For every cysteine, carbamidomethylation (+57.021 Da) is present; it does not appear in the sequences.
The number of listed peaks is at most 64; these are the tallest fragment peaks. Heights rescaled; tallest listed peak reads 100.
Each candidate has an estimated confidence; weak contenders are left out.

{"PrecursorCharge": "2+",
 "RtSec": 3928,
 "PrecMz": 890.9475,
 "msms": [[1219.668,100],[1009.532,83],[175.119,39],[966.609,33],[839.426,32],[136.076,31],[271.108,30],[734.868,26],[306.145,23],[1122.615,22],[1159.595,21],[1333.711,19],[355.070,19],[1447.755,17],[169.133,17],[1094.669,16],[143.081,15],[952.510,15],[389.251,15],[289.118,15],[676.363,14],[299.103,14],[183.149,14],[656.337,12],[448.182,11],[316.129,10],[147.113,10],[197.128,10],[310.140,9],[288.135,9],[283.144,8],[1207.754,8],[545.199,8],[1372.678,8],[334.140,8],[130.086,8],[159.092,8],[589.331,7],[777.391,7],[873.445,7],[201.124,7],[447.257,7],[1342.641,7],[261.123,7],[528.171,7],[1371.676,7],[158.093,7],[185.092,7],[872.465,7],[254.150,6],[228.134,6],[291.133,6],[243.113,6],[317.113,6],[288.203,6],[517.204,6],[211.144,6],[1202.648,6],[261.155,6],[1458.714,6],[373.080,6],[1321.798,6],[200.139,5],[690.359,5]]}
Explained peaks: 136.076 [imm. Y]; 143.081 [a1]; 158.093 [y1-NH3]; 175.119 [y1]; 183.149 [int PI-CO]; 211.144 [int PI]; 288.203 [y2]; 306.145 [a2]; 316.129 [b2-H2O]; 317.113 [b2-NH3]; 334.140 [b2]; 389.251 [y3]; 447.257 [int IGLY]; 448.182 [b3]; 545.199 [b4-NH3]; 589.331 [y5]; 676.363 [y6]; 839.426 [y7]; 952.510 [y8]; 1009.532 [y9]; 1122.615 [y10]; 1202.648 [y11-NH3]; 1219.668 [y11]; 1333.711 [y12]; 1447.755 [y13]
Call: [+42.0106]-QYNNPIGLYSAETLR
Probability: 99%
Modified residues: acetylation on the N-terminus
Elemental formula: C79H121N21O26
Theoretical neutral mass: 1779.8792 Da
Error: +0.7 ppm
Explained intensity: 56%
Bond coverage: 12 of 14
Source protein: LIM domain-binding protein 3 (LDB3, O75112)
Position in protein: 194-208
Organism: Homo sapiens
Neutral mass: 1779.880 Da
Order taken from the database: Q1-Y2, A11-E12

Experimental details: Sample: Homo sapiens. Sample details: clinical group: histologically normal; time: fetal; material: heart; extract: SDS-PAGE gel protein fractionation; method: gel fractionation, LTQ Orbitrap Velos; fraction: 10. Digestion: trypsin. The experiment used HCD for fragmentation.